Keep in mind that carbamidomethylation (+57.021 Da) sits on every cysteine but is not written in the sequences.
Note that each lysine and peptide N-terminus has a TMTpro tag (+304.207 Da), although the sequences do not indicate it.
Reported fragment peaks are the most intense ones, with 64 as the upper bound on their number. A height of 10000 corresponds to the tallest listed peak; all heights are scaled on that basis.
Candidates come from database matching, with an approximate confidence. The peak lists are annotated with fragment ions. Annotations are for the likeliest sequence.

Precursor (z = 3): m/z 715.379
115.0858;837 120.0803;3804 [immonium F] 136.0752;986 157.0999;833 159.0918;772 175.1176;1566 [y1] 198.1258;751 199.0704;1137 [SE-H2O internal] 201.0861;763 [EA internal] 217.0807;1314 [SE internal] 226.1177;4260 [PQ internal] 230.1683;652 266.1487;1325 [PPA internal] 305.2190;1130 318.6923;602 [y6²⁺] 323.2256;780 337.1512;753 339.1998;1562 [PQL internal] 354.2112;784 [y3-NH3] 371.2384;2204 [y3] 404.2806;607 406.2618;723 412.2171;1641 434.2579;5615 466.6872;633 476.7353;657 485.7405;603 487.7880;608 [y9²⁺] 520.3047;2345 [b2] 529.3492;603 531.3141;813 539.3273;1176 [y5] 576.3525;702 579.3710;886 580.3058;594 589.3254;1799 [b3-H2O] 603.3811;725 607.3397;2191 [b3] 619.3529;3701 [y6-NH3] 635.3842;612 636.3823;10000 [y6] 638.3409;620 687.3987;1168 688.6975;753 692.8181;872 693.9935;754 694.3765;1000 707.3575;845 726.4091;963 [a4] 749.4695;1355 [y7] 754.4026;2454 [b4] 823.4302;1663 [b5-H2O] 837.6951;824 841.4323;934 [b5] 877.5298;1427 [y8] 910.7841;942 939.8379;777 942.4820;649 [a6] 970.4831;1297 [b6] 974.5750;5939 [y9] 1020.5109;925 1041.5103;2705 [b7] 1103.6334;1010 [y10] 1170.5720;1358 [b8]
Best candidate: SQSFSEAEPQLPPAPVR
Match confidence: 0.99
Modified residues: only the fixed ones | Molecular formula: C89[13C]7H151N23[15N]2O30 | Theoretical neutral mass: 2143.1234 Da | Share of listed intensity explained: 66% | Bonds covered: 13 of 16 | Species: Homo sapiens | Measured neutral mass: 2143.115 Da

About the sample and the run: Taxonomy: Homo sapiens. Sample details: run type: fraction series; material: spinal cord tissue; extract: high-pH reversed-phase peptide fraction; fraction: 62. Enzyme used for proteolysis: trypsin. For these measurements the instrument was Orbitrap Astral and fragmentation was done by HCD.